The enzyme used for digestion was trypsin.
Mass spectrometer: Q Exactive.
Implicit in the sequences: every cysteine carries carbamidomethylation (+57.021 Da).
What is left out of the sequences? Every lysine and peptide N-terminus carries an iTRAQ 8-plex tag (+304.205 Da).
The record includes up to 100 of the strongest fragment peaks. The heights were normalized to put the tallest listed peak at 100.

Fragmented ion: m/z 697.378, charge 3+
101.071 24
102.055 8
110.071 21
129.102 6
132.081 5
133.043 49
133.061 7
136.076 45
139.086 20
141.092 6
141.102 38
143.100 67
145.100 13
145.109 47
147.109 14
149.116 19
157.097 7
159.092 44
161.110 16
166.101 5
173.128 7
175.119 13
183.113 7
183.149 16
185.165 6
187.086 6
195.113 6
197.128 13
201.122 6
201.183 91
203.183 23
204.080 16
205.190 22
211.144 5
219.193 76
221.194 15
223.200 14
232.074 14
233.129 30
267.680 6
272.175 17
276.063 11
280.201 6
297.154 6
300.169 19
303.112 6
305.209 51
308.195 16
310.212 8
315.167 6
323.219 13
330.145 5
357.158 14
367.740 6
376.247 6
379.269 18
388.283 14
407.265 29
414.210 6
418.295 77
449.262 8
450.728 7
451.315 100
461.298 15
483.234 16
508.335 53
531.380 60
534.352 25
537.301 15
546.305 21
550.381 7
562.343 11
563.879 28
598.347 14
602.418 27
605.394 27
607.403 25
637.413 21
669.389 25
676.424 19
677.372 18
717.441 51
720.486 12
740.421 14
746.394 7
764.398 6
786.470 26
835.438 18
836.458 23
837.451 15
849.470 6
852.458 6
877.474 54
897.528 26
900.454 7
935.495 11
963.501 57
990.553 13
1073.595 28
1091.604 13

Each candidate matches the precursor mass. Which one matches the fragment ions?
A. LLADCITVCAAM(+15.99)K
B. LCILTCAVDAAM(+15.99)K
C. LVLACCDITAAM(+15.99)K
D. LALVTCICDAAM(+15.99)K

LLADCITVCAAM(+15.99)K, labeled A. Matched fragment ions of the b and y series: 13 for A, 5 for B, 5 for C and 6 for D.

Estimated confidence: 0.99
Fragment annotation: 133.04 = immonium C(cam), 303.11 = internal CAA, 305.21 = cleaved tag, 418.30 = b1, 450.73 = y5++, 451.32 = y1, 531.38 = b2, 534.35 = y2-CH4SO, 598.35 = y2, 602.42 = b3, 669.39 = y3, 676.42 = y4-CH4SO, 717.44 = b4, 740.42 = y4, 836.46 = y5-CH4SO, 849.47 = a5, 877.47 = b5, 900.45 = y5, 990.55 = b6, 1073.60 = b7-H2O, 1091.60 = b7